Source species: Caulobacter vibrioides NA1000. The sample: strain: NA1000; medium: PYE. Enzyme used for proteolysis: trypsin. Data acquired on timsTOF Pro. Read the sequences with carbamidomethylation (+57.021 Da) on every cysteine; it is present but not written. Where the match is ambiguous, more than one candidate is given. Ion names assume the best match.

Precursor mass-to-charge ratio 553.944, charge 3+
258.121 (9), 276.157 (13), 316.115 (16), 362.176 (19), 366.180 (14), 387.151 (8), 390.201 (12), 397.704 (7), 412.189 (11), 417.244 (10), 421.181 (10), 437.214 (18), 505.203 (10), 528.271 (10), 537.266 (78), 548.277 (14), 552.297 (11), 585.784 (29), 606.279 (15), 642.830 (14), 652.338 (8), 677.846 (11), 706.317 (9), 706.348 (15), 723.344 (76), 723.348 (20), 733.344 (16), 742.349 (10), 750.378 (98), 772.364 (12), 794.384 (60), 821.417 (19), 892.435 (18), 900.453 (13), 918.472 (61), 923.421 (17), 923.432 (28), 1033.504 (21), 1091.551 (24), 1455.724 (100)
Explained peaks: internal-LHD 366.180, y4 417.244, internal-HDPA 421.181, internal-ALHD 437.214, y5-H2O 528.271, parent-NH3 3+ 548.277, y11 2+ 585.784, y13 2+ 677.846, y7-NH3 733.344, b7 742.349, y7 750.378, y8 821.417, b9-H2O 892.435, y9-H2O 900.453, y9 918.472, y10 1033.504, y14 1455.724
Peptide: GFTALHDPAGFENGVK [99%]
Modified residues: none
Calculated monoisotopic mass: 1658.8053 Da
Intensity explained: 49%
Bonds covered: 8 of 15
Protein: Carboxymethylenebutenolidase (CCNA_00511, A0A0H3C611)
Residues: 70-85
Neutral mass: 1658.810 Da
Stretches of unproven order: G1-F2, A4-L5, G10-E12, N13-K16